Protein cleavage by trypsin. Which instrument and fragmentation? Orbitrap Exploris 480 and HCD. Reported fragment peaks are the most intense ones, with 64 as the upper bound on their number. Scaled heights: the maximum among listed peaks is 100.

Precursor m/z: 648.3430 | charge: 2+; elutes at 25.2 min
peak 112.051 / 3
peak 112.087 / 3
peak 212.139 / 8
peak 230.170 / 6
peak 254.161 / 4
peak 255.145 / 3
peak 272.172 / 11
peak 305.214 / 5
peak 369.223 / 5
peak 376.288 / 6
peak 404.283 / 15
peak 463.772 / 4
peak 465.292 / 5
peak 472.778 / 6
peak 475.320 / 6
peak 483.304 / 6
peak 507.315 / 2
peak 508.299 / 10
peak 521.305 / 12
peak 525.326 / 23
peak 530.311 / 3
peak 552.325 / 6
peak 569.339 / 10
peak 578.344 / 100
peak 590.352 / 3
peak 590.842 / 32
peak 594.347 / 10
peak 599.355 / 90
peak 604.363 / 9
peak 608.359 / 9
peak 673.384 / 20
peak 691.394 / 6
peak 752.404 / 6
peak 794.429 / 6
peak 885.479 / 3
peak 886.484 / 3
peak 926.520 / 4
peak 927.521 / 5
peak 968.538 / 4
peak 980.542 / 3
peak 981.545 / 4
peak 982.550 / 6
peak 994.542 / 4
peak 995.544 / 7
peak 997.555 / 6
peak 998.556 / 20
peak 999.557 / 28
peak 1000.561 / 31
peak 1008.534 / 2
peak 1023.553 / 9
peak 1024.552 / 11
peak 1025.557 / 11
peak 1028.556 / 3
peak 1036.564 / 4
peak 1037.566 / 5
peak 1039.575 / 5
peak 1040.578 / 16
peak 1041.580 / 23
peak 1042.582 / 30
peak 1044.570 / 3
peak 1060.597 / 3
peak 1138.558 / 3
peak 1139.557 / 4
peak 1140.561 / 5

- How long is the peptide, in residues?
  8 residues in total.

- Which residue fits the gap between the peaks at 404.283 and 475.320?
  Gap 71.037: alanine (A), residue mass 71.037.

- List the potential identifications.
    (+304.21)-VAES(+79.97)PRPR (prob. 0.99)

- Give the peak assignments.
  112.087: immonium R-NH3; 254.161: y2-H2O; 255.145: y2-NH3; 272.172: y2; 305.214: intact tag; 376.288: a1; 404.283: b1; 463.772: b6-H3PO4^2; 475.320: b2; 507.315: y4-H2O; 508.299: y4-NH3; 525.326: y4; 594.347: y5-H3PO4; 599.355: precursor-H3PO4^2; 604.363: b3; 673.384: b4-H3PO4; 794.429: y7-H3PO4